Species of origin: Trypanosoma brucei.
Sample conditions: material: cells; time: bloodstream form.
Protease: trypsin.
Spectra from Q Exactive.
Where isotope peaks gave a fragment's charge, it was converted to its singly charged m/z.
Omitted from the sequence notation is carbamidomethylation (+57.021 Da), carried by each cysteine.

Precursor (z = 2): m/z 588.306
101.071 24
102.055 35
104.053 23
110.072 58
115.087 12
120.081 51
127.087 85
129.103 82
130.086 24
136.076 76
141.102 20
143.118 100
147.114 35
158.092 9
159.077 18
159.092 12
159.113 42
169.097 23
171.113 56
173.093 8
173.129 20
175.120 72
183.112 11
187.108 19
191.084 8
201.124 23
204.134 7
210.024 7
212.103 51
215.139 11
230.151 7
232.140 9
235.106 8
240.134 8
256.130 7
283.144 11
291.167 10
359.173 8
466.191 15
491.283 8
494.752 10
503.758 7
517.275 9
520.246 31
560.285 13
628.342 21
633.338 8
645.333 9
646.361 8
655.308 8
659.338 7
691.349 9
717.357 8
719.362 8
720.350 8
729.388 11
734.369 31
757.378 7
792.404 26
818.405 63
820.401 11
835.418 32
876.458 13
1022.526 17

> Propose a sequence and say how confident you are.
GIEFTHSLSGK
Match probability: 99%

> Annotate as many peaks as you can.
mz,ion
102.055,immonium E
110.072,immonium H
120.081,immonium F
129.103,y(1)-H2O
130.086,y(1)-NH3
143.118,a(2)
147.114,y(1)
171.113,b(2)
187.108,y(2)-NH3
204.134,y(2)
291.167,y(3)
491.283,y(5)
628.342,y(6)
729.388,y(7)
876.458,y(8)

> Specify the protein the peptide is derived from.
CYTH domain-containing protein (Tb10.61.1110, Q387X8), residues 236 to 246.